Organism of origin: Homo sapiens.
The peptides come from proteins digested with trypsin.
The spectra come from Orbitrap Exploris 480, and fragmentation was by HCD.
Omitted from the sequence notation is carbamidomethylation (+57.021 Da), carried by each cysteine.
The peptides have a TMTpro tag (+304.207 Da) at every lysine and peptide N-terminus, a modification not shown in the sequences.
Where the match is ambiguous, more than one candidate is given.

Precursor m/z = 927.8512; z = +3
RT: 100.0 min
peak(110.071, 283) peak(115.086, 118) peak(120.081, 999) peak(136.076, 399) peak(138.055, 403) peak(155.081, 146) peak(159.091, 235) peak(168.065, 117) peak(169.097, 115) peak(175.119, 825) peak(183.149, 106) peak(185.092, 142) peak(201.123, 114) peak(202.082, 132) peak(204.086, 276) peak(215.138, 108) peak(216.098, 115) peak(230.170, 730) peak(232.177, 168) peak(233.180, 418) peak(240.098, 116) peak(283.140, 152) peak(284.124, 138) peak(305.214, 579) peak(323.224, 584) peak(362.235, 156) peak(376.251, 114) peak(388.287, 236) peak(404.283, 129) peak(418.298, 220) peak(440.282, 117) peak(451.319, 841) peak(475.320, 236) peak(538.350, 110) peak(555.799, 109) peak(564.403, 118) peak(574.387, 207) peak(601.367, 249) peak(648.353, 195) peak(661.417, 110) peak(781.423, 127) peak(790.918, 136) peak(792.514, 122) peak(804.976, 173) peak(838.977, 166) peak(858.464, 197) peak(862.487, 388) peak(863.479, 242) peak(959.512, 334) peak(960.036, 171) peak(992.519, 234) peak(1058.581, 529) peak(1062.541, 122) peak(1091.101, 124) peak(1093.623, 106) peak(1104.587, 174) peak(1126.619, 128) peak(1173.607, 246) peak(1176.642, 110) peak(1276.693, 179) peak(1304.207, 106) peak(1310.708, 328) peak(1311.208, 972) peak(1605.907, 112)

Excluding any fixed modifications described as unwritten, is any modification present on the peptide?
None.

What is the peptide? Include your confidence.
GLVSSDELAKDVTGAEALLER (confidence 0.99)

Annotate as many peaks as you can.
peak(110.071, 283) [?] peak(115.086, 118) [?] peak(120.081, 999) [?] peak(136.076, 399) [?] peak(138.055, 403) [?] peak(155.081, 146) [?] peak(159.091, 235) [?] peak(168.065, 117) [?] peak(169.097, 115) [?] peak(175.119, 825) [y(1)] peak(183.149, 106) [?] peak(185.092, 142) [?] peak(201.123, 114) [?] peak(202.082, 132) [?] peak(204.086, 276) [?] peak(215.138, 108) [?] peak(216.098, 115) [?] peak(230.170, 730) [?] peak(232.177, 168) [?] peak(233.180, 418) [?] peak(240.098, 116) [?] peak(283.140, 152) [?] peak(284.124, 138) [?] peak(305.214, 579) [cleaved tag] peak(323.224, 584) [?] peak(362.235, 156) [b(1)] peak(376.251, 114) [?] peak(388.287, 236) [?] peak(404.283, 129) [?] peak(418.298, 220) [?] peak(440.282, 117) [?] peak(451.319, 841) [?] peak(475.320, 236) [b(2)] peak(538.350, 110) [?] peak(555.799, 109) [?] peak(564.403, 118) [?] peak(574.387, 207) [b(3)] peak(601.367, 249) [y(5)] peak(648.353, 195) [?] peak(661.417, 110) [b(4)] peak(781.423, 127) [?] peak(790.918, 136) [?] peak(792.514, 122) [?] peak(804.976, 173) [b(10) 2+] peak(838.977, 166) [y(13) 2+] peak(858.464, 197) [y(8)] peak(862.487, 388) [b(11) 2+] peak(863.479, 242) [b(6)] peak(959.512, 334) [y(9)] peak(960.036, 171) [y(15) 2+] peak(992.519, 234) [b(7)] peak(1058.581, 529) [y(10)] peak(1062.541, 122) [?] peak(1091.101, 124) [b(16) 2+] peak(1093.623, 106) [?] peak(1104.587, 174) [y(18) 2+] peak(1126.619, 128) [b(17) 2+] peak(1173.607, 246) [y(11)] peak(1176.642, 110) [b(9)] peak(1276.693, 179) [?] peak(1304.207, 106) [b(20) 2+] peak(1310.708, 328) [?] peak(1311.208, 972) [?] peak(1605.907, 112) [y(12)]

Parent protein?
Spectrin alpha chain, non-erythrocytic 1 (SPTAN1, Q13813), residues 1360 to 1380.